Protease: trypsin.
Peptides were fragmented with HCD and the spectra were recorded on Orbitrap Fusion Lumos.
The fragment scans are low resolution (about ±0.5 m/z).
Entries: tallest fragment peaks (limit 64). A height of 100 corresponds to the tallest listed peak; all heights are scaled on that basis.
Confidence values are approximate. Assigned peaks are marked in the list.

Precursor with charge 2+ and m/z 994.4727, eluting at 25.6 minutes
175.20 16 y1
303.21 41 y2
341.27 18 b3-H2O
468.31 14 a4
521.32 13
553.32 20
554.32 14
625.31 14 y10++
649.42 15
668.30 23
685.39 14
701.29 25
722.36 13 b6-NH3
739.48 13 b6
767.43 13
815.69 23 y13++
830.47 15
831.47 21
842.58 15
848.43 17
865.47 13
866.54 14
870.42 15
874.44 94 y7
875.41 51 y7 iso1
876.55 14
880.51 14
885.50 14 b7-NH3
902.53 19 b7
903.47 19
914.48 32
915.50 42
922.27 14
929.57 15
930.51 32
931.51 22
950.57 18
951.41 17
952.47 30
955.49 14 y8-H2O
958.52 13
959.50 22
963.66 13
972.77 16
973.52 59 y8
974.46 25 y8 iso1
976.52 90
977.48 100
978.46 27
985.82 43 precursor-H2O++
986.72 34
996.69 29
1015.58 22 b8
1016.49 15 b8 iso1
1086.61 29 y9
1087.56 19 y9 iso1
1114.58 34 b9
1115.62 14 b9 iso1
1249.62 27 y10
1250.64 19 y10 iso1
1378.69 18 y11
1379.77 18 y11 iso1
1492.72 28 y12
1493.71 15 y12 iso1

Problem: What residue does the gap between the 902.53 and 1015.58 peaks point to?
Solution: The peaks are 113.05 apart, matching leucine or isoleucine (L/I) with residue mass 113.08.

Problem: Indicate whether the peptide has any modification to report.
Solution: No, none.

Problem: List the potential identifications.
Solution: TKEHNEYIVPEETDQR - high

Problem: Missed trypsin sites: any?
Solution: The peptide has 1, after K2.